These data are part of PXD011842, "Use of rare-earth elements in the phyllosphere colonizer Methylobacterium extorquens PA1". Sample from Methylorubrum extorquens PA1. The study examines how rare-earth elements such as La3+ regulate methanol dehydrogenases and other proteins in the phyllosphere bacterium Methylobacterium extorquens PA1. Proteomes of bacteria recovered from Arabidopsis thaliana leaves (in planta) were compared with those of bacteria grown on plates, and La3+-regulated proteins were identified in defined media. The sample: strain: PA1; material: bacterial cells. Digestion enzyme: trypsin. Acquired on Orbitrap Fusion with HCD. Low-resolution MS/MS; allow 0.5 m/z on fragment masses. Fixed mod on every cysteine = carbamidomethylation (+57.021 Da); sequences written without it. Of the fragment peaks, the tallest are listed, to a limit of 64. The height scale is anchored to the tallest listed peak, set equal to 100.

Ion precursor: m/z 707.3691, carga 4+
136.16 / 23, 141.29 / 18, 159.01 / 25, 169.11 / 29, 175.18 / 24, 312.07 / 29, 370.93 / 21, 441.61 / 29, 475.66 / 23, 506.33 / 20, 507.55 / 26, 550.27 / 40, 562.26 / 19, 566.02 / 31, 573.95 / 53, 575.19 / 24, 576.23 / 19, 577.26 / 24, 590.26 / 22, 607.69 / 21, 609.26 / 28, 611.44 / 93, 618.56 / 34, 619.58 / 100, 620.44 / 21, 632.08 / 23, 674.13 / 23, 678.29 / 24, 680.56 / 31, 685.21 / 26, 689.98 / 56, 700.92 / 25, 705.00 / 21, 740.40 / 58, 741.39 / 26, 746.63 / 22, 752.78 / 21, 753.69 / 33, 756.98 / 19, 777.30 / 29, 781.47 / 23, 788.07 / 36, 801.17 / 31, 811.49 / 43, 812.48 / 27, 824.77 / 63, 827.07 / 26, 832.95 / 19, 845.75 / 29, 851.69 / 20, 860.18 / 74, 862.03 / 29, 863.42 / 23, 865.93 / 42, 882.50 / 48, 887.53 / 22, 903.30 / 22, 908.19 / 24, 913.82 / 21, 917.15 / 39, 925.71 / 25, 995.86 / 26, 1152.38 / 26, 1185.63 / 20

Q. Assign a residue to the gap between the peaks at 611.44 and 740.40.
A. The interval measures 128.96 and matches glutamate (E), residue mass 129.04.

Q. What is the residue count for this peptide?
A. 27 amino acid residues.

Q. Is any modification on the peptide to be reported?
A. No modifications to list.

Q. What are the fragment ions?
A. y5 at 611.44 | b17(2+) at 860.18 | b16(2+) at 824.77 | y6 at 740.40 | y8 at 882.50 | y7 at 811.49 | y23(3+) at 801.17 | b2 at 169.11 | y7 iso1 at 812.48 | y6 iso1 at 741.39 | W immonium at 159.01 | y1 at 175.18 | y24(3+) at 863.42 | y6(2+) at 370.93

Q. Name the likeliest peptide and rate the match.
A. APAWVEAGERLPPGTDAILAAEGLEHR
Probability: 0.99
Next best: none

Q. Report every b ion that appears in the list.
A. b2, b16 and b17.

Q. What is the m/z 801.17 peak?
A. The peak at m/z 801.17 is assigned to y23(3+), which represents the last 23 residues (VEAGERLPPGTDAILAAEGLEHR), charge 3+.